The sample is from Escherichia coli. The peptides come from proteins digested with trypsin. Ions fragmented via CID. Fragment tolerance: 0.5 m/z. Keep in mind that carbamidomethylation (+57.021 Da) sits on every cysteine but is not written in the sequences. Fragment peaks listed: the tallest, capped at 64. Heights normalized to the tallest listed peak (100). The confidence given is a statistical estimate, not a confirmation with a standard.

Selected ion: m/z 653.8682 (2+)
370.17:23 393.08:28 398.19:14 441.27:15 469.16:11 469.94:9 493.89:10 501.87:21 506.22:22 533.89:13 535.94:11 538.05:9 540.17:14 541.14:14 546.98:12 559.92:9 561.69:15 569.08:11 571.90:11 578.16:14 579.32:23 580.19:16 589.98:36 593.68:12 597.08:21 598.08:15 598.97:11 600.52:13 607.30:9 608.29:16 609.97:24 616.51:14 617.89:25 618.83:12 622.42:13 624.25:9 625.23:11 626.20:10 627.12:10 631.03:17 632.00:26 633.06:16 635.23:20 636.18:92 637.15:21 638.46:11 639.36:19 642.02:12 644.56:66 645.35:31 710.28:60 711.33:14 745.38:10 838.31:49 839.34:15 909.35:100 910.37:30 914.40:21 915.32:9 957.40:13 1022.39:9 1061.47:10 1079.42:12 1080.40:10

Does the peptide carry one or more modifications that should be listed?
The answer is no.

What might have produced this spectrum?
AGVGIAQGFLFAR
Conf.: 0.99

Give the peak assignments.
- 370.17: a5
- 393.08: y3
- 398.19: b5
- 469.16: b6
- 506.22: y4
- 540.17: y10++
- 589.98: y11++
- 635.23: y5-H2O
- 636.18: b8-H2O or y5-NH3
- 644.56: parent-H2O++
- 710.28: y6
- 711.33: y6 13C
- 838.31: y7
- 839.34: y7 13C
- 909.35: y8
- 910.37: y8 13C
- 914.40: b10
- 915.32: b10 13C
- 1022.39: y9
- 1061.47: b11
- 1079.42: y10
- 1080.40: y10 13C